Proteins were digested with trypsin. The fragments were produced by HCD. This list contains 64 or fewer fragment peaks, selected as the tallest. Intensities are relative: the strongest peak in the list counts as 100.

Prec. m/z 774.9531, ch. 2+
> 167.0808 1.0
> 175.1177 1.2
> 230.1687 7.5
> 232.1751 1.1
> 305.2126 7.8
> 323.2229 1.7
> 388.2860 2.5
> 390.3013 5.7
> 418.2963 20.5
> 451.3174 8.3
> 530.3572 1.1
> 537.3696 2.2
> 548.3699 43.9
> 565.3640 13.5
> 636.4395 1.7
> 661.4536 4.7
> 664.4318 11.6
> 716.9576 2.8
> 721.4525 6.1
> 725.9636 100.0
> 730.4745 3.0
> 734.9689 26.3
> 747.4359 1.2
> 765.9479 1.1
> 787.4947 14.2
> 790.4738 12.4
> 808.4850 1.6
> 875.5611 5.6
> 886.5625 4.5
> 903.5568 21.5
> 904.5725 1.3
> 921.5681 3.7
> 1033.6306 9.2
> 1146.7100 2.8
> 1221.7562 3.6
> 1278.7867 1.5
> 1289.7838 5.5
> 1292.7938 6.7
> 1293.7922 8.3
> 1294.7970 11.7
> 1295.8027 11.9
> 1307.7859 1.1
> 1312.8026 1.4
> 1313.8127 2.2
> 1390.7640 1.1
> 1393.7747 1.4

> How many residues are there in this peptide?
8 residues.

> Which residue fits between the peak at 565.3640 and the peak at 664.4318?
The spacing comes out at 99.0678. That corresponds to valine (V), residue mass 99.0684.

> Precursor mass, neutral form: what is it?
1547.892 Da, found by subtracting 1.00728 from the m/z and multiplying the difference by 2.

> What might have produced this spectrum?
(tmtpro)-LFVGS(ph)IPK(tmtpro)
Assignment confidence: confident, 99%

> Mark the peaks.
451.3174 = y1, 548.3699 = y2, 661.4536 = y3, 418.2963 = b1, 565.3640 = b2, 664.4318 = b3, 721.4525 = b4, 530.3572 = y2-H2O, 730.4745 = y4-H3PO4, 787.4947 = y5-H3PO4, 886.5625 = y6-H3PO4, 1033.6306 = y7-H3PO4, 790.4738 = b5-H3PO4, 903.5568 = b6-H3PO4, 390.3013 = a1, 537.3696 = a2, 636.4395 = a3, 725.9636 = parent-H3PO4²⁺, 765.9479 = parent-H2O²⁺, 305.2126 = tag ion

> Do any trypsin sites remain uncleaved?
None.

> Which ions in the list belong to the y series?
y1, y2 and y3.

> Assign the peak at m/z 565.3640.
m/z 565.3640 corresponds to b2, i.e. the first 2 residues (LF), charge 1+.